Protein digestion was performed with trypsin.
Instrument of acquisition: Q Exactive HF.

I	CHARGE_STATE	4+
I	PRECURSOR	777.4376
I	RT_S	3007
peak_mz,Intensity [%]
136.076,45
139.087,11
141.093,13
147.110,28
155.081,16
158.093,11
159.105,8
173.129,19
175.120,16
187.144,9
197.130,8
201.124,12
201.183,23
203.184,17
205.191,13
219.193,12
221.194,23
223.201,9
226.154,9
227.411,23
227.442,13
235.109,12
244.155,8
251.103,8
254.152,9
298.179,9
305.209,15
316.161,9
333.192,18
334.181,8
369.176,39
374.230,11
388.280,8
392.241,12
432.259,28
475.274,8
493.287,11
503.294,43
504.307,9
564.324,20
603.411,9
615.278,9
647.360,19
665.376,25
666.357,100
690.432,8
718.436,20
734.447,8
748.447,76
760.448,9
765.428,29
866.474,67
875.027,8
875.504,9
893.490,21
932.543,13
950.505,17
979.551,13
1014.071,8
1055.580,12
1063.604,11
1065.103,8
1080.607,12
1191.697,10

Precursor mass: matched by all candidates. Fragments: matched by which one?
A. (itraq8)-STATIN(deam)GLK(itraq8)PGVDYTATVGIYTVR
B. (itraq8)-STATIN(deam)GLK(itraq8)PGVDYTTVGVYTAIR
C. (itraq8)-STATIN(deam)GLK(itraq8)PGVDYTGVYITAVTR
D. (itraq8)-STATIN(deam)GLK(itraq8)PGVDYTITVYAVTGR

(D)

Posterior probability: 0.99
Assigned peaks: Y immonium 136.076, int. PG 155.081, y1-NH3 158.093, int. TV-CO 173.129, y1 175.120, int. TV 201.124, int. YA 235.109, int. PGV 254.152, y3-NH3 316.161, y3 333.192, int. PGVD 369.176, b1 392.241, y4 432.259, b2-H2O 475.274, b2 493.287, y5 503.294, b3 564.324, int. GLK(itraq8) 603.411, b4-H2O 647.360, b4 665.376, y6 666.357, b9^2+ 748.447, b5-H2O 760.448, y7 765.428, y8 866.474, b12^2+ 875.027, b6 893.490, b13^2+ 932.543, b7 950.505, y9 979.551, b14^2+ 1014.071, b15-H2O^2+ 1055.580, b8 1063.604, y10 1080.607